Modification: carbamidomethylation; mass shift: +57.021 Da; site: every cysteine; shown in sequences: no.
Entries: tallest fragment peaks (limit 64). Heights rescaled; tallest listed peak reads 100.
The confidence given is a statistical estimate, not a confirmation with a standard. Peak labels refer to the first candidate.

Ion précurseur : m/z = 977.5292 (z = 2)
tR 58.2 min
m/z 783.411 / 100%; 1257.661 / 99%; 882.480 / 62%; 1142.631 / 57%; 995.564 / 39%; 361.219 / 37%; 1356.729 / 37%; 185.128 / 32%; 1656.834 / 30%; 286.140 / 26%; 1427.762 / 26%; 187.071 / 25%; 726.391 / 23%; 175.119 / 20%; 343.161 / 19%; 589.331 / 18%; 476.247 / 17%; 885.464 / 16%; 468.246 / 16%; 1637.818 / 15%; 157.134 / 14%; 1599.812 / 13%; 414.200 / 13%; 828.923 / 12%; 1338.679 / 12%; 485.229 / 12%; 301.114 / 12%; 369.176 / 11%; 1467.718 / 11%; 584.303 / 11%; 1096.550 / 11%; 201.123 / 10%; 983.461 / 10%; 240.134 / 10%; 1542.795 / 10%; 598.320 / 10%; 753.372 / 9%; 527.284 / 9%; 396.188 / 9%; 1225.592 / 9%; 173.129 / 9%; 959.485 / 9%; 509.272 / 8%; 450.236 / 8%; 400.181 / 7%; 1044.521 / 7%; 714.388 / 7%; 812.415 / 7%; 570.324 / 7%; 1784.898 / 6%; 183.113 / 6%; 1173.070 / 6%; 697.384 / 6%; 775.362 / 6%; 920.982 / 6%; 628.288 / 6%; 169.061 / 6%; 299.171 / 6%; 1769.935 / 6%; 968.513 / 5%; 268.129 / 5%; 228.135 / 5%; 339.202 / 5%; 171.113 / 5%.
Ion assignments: y1 175.12; y3 361.22; y4 476.25; y5 589.33; y6 726.39; y7 783.41; y8 882.48; y9 995.56; y10 1142.63; y11 1257.66; y12 1356.73; y13 1427.76; y13²⁺ 714.39; y14 1542.80; y15 1599.81; y16 1656.83; y16²⁺ 828.92; y17 1769.94; y17²⁺ 885.46; y18²⁺ 920.98; b2 185.13; b6 527.28; b7 598.32; b8 697.38; b9 812.42; b10 959.49; b6-H2O 509.27; a2 157.13; a7 570.32; p-H2O²⁺ 968.51; int. LG 171.11; int. LGG 228.14; int. ALGG 299.17; int. GGDA 301.11; int. LGGD 343.16
Suggested sequence: LALGGDAVDFLVGHLDSVR (0.90)
Theoretical neutral mass: 1953.0320 Da | Matched intensity: 73% | Bonds covered: 17 of 18 | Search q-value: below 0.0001 | Protein: 3-ketoacyl-acyl carrier protein oxidoreductase (Partial match) (FRAAL3642, Q0RJM7) | Organism: Frankia alni | Observed mass: 1953.044 Da | Order not shown by the fragments: S17-V18
Probable second peptide in the scan: EGVVTVEESNTFGLELELTEGMRFDK, charge 3, m/z 977.14; its peaks: b2 187.07; b3 286.14; y6 753.37; y8 983.46; y9 1096.55; y10 1225.59; y11 1338.68; y12 1467.72; y14 1637.82; y15 1784.90

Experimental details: Sampled organism(s): Frankia alni ACN14a. Experimental condition: strain: ACN14a. Proteins were cut into peptides with trypsin. Spectrometer: Q Exactive.